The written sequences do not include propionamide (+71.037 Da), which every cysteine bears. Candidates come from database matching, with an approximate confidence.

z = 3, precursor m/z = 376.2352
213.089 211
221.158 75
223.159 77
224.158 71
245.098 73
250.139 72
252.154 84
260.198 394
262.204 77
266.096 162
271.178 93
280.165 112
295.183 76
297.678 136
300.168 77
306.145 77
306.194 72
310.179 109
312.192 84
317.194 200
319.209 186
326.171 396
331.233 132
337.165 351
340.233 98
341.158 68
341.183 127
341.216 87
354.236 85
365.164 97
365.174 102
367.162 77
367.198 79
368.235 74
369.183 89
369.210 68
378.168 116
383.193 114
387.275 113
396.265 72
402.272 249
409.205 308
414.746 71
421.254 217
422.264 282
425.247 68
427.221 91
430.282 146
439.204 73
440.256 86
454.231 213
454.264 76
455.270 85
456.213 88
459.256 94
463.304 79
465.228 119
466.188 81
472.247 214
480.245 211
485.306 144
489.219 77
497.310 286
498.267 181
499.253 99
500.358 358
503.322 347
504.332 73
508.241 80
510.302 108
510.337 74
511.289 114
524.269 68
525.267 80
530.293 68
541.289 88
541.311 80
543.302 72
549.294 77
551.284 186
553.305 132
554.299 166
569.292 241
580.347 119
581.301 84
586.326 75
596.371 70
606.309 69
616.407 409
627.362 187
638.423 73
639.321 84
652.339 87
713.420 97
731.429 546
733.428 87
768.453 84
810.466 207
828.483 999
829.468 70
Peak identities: 260.198 -> y2 | 331.233 -> y3 | 402.272 -> y4 | 503.322 -> y5 | 616.407 -> y6 | 731.429 -> y7 | 828.483 -> y8 | 414.746 -> y8++ | 396.265 -> b4 | 511.289 -> b5 | 485.306 -> y5-H2O | 713.420 -> y7-H2O | 810.466 -> y8-H2O | 425.247 -> b9-H2O++ | 326.171 -> int PDL | 341.183 -> int KPD | 427.221 -> int PDLT | 454.264 -> int KPDL | 569.292 -> int PDLTAA
Best match: VAKPDLTAALK (prob. 99%)
Calculated mass: 1125.6758 Da
Error: +7.1 ppm
Intensity explained: 34%
Bonds covered: 7 of 10
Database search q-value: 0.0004
From protein: Glial fibrillary acidic protein (GFAP, P14136)
Residues whose order the peaks leave open: V1-K3, L10-K11

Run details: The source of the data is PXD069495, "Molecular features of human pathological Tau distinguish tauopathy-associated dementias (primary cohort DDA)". The origin of the sample is Homo sapiens. Experimental condition: material: cerebral cortex; clinical group: Alzheimer disease; extract: sarkosyl-insoluble fraction. Protease for the digest: trypsin. Data acquired on timsTOF Pro.